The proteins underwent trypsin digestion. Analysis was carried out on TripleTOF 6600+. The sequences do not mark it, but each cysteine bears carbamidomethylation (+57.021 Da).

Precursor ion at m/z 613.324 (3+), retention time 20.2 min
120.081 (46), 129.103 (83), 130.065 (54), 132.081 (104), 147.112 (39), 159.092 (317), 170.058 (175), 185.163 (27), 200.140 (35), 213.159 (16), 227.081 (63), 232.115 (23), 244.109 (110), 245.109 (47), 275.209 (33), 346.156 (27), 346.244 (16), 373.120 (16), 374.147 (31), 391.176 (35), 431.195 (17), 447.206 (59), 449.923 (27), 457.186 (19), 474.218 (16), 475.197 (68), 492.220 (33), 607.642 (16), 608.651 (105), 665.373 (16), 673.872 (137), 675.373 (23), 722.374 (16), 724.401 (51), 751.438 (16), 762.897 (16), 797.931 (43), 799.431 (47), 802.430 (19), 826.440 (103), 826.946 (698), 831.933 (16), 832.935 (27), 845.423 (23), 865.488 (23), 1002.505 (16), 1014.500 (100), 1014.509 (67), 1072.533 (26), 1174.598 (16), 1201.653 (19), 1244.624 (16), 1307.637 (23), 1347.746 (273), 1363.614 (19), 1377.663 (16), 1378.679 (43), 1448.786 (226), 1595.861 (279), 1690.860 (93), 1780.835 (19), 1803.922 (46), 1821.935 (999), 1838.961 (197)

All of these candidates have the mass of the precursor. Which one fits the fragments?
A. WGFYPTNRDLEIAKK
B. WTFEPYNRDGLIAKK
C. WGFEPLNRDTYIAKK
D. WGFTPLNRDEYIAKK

D, peptide WGFTPLNRDEYIAKK.

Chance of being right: 99%
Peak annotations: 159.092 = immonium W, 673.872 = y11²⁺, 244.109 = b2, 826.440 = y14²⁺, 129.103 = y1-H2O, 724.401 = y12²⁺, 120.081 = immonium F, 797.931 = y13²⁺, 147.112 = y1, 391.176 = b3, 492.220 = b4, 275.209 = y2, 346.244 = y3, 474.218 = b4-H2O, 607.642 = precursor-NH3³⁺, 751.438 = y6